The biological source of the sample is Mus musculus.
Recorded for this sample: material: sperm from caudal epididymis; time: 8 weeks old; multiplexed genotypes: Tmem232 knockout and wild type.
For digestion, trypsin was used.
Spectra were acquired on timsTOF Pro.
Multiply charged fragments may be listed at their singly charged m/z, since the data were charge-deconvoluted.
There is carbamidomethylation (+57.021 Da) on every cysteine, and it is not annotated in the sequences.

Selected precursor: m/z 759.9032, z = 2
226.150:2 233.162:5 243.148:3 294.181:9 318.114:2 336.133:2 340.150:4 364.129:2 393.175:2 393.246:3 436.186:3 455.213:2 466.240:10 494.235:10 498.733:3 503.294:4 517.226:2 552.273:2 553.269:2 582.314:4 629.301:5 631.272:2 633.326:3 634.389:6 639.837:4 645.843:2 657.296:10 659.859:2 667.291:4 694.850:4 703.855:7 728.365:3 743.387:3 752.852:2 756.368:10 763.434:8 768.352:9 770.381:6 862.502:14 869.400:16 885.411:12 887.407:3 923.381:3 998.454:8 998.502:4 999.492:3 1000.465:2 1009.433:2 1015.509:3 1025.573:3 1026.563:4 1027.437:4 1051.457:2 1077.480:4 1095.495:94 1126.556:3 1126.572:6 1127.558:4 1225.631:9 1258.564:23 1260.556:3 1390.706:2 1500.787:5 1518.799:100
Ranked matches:
1. LQDHYVELQVFK	0.99
Modifications: none; Precursor error: +2.6 ppm; Matched intensity: 46%; Backbone bonds with an ion: 7 of 11; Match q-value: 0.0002; From protein: Cell surface glycoprotein MUC18 (Mcam, Q8R2Y2); Protein's organism: Mus musculus; Precursor neutral mass: 1517.792 Da
Annotation:
226.150 2 unassigned
233.162 5 unassigned
243.148 3 unassigned
294.181 9 y2
318.114 2 unassigned
336.133 2 unassigned
340.150 4 b3-NH3
364.129 2 unassigned
393.175 2 unassigned
393.246 3 y3
436.186 3 unassigned
455.213 2 unassigned
466.240 10 a4
494.235 10 b4
498.733 3 unassigned
503.294 4 y4-H2O
517.226 2 unassigned
552.273 2 unassigned
553.269 2 unassigned
582.314 4 unassigned
629.301 5 a5
631.272 2 unassigned
633.326 3 unassigned
634.389 6 y5
639.837 4 unassigned
645.843 2 unassigned
657.296 10 b5
659.859 2 unassigned
667.291 4 unassigned
694.850 4 y11-NH3++
703.855 7 unassigned
728.365 3 unassigned
743.387 3 unassigned
752.852 2 unassigned
756.368 10 b6
763.434 8 y6
768.352 9 unassigned
770.381 6 unassigned
862.502 14 y7
869.400 16 unassigned
885.411 12 b7
887.407 3 unassigned
923.381 3 unassigned
998.454 8 unassigned
998.502 4 b8
999.492 3 unassigned
1000.465 2 unassigned
1009.433 2 unassigned
1015.509 3 unassigned
1025.573 3 y8
1026.563 4 unassigned
1027.437 4 unassigned
1051.457 2 unassigned
1077.480 4 unassigned
1095.495 94 unassigned
1126.556 3 b9
1126.572 6 unassigned
1127.558 4 b9 M+1
1225.631 9 b10
1258.564 23 unassigned
1260.556 3 unassigned
1390.706 2 unassigned
1500.787 5 unassigned
1518.799 100 p